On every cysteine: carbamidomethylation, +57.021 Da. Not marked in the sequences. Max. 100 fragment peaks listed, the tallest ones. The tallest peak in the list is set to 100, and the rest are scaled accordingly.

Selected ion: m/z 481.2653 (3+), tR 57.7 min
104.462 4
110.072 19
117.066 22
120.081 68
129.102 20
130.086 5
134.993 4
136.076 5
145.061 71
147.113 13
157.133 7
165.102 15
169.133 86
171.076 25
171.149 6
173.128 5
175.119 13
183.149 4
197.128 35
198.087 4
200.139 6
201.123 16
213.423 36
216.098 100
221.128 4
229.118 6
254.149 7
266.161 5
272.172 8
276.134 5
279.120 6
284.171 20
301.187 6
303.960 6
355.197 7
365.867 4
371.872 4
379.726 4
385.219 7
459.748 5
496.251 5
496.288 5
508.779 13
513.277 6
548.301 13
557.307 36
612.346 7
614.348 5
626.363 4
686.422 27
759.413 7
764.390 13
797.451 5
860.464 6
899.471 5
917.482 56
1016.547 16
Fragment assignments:
147.113 y1
284.171 y2
385.219 y3
513.277 y4
612.346 y5
759.413 y6
860.464 y7
917.482 y8
1016.547 y9
508.779 y9^2
557.307 y10^2
145.061 b2
216.098 b3
129.102 y1-18
130.086 y1-17
266.161 y2-18
496.251 y4-17
899.471 y8-18
548.301 y10-18^2
198.087 b3-18
117.066 a2
169.133 internal PV-28
197.128 internal PV
254.149 internal PVG
355.197 internal PVGT
110.072 Imm-H
120.081 Imm-F
Peptide candidates:
1. SGALPVGTFVQTHK - very high
Mods: none | Molecular formula: C65H104N18O19 | Theoretical neutral mass: 1440.7725 Da | Precursor mass error: +1.1 ppm | Bonds covered: 12 of 13 | Protein: Transcription elongation factor A N-terminal and central domain-containing protein 2 (Tceanc2, Q8R2M0) | Position in protein: 193-206 | Species: Mus musculus | Neutral mass: 1440.774 Da | Order taken from the database: S1-G2

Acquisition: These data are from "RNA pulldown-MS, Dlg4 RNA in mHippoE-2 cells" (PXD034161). Species: Mus musculus. The sample: strain: mHippoE-2; material: hippocampal cell line lysate; extract: RNA pulldown, streptavidin-agarose, biotin elution. Digestion protease: trypsin. Analysis was carried out on Q Exactive HF.